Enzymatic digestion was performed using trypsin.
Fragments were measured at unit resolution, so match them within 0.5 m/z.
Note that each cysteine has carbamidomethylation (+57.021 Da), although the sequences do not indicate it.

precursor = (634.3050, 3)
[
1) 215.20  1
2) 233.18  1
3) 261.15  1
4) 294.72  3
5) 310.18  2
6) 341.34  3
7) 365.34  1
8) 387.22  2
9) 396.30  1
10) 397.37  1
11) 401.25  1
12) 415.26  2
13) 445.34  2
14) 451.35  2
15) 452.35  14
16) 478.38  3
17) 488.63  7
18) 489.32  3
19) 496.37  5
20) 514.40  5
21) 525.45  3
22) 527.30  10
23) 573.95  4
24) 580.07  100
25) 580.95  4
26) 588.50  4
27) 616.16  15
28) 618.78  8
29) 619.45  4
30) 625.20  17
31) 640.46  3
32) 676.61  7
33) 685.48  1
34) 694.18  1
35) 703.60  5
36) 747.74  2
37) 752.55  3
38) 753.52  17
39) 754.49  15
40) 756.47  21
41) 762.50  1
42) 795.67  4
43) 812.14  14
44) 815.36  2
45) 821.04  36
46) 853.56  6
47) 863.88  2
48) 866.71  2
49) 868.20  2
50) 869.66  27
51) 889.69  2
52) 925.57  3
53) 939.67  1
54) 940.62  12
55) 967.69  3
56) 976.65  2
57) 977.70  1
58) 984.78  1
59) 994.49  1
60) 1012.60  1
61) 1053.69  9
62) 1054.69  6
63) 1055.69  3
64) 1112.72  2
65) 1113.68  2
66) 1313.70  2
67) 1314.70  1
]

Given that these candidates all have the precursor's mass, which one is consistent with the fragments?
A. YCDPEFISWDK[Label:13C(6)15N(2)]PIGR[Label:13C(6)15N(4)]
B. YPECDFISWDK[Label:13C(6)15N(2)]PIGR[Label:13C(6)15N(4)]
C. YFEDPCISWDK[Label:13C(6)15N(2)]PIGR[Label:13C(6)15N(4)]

Answer: B (YPECDFISWDK[Label:13C(6)15N(2)]PIGR[Label:13C(6)15N(4)]). The b and y ion matches total 14 for A, 18 for B and 15 for C.

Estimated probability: 99%
Matched peaks:
445.34	y7++
452.35	y4+
580.07	y14+++
588.50	y5+
618.78	y10++
676.61	y11++
703.60	y6+
756.47	y12++
812.14	y13-H2O++ or b6+
821.04	y13++
869.66	y14++
925.57	b7+
976.65	y8+
977.70	y8+ M+1
1313.70	b10+
1314.70	b10+ M+1